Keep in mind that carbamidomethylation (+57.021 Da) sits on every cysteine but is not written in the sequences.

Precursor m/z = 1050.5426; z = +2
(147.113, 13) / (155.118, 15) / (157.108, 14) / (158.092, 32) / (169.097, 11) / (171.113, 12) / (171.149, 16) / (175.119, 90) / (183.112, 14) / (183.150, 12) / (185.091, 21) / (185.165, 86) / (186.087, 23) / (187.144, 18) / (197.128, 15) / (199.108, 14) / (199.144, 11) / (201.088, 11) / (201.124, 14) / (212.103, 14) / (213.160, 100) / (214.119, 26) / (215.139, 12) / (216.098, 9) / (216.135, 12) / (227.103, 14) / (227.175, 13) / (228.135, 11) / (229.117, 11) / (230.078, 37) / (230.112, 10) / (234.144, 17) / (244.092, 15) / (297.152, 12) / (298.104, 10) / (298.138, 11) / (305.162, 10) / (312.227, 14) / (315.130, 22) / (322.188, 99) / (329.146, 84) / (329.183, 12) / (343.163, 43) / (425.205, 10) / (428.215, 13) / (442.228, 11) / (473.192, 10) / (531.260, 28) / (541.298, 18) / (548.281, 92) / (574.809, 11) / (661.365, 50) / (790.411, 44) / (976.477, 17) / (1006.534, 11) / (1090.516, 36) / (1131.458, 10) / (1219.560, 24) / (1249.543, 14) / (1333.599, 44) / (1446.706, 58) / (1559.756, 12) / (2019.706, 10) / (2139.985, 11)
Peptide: IVVNDILNENADELPEFR [almost certain, 99%]
PTMs: none | Precursor mass error: +8.2 ppm | Bonds covered: 12 of 17 | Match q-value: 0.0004 | Species: Chlamydomonas reinhardtii | Observed mass: 2099.071 Da
Marked peaks:
(147.113, 13) ? / (155.118, 15) ? / (157.108, 14) y1-H2O+ / (158.092, 32) y1-NH3+ / (169.097, 11) ? / (171.113, 12) ? / (171.149, 16) internal VV-CO / (175.119, 90) y1+ / (183.112, 14) ? / (183.150, 12) ? / (185.091, 21) ? / (185.165, 86) a2+ / (186.087, 23) internal NA / (187.144, 18) ? / (197.128, 15) ? / (199.108, 14) internal PE-CO / (199.144, 11) internal VV / (201.088, 11) ? / (201.124, 14) internal DI-CO / (212.103, 14) ? / (213.160, 100) b2+ / (214.119, 26) internal VN / (215.139, 12) ? / (216.098, 9) internal NE-CO / (216.135, 12) ? / (227.103, 14) internal PE / (227.175, 13) internal IL / (228.135, 11) internal LN / (229.117, 11) internal DI / (230.078, 37) internal ND / (230.112, 10) ? / (234.144, 17) ? / (244.092, 15) internal NE / (297.152, 12) ? / (298.104, 10) ? / (298.138, 11) ? / (305.162, 10) y2-NH3+ / (312.227, 14) b3+ / (315.130, 22) internal ENA / (322.188, 99) y2+ / (329.146, 84) internal VND / (329.183, 12) ? / (343.163, 43) internal NDI / (425.205, 10) ? / (428.215, 13) internal VVND / (442.228, 11) internal VNDI / (473.192, 10) ? / (531.260, 28) y4-NH3+ / (541.298, 18) b5+ / (548.281, 92) y4+ / (574.809, 11) ? / (661.365, 50) y5+ / (790.411, 44) y6+ / (976.477, 17) y8+ / (1006.534, 11) ? / (1090.516, 36) y9+ / (1131.458, 10) ? / (1219.560, 24) y10+ / (1249.543, 14) ? / (1333.599, 44) y11+ / (1446.706, 58) ? / (1559.756, 12) y13+ / (2019.706, 10) ? / (2139.985, 11) ?

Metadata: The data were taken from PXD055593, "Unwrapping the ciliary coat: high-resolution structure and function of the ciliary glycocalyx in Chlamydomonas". This sample is of Chlamydomonas reinhardtii origin. The sample: strain: M32; genotype: wild type; material: isolated cilia. The protein sample was treated with trypsin for digestion. Tandem mass spectra were obtained on Q Exactive HF by means of HCD fragmentation.